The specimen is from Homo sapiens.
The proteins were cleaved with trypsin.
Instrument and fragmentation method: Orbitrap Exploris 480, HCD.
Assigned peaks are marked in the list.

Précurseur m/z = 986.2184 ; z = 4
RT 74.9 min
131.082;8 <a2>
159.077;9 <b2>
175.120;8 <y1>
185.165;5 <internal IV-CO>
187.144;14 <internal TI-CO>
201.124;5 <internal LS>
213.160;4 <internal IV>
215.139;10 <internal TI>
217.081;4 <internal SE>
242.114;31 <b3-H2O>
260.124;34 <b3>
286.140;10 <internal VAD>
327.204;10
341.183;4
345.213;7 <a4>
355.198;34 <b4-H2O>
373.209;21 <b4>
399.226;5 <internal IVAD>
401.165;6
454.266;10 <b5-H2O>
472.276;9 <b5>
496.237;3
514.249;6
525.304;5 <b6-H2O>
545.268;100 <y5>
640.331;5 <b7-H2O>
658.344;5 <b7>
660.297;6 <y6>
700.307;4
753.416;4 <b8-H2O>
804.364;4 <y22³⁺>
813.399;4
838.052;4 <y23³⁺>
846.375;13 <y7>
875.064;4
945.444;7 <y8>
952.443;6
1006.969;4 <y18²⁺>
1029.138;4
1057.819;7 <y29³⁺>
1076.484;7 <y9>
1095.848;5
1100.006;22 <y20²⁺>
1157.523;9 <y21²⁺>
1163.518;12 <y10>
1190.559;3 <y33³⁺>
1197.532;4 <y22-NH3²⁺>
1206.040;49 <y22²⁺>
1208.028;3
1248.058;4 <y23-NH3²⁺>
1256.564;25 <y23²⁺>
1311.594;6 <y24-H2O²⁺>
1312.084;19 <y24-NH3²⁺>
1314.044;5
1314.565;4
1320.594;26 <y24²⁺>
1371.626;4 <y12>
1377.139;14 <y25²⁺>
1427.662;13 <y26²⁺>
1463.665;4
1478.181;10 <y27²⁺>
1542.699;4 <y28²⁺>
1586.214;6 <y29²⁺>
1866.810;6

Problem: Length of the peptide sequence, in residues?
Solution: Its length is 37 residues.

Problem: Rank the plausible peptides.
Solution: SATIVADLSETTIQTPDGEERLGGEAHSMVWDPSGER
Confidence: near certain

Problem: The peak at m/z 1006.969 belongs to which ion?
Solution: The identity of the m/z 1006.969 peak is y18²⁺: the last 18 residues (ERLGGEAHSMVWDPSGER), charge 2+.

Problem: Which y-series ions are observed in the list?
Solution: y1, y5, y6, y7, y8, y9, y10, y12, y18, y20, y21, y22, y23, y24, y25, y26, y27, y28, y29 and y33.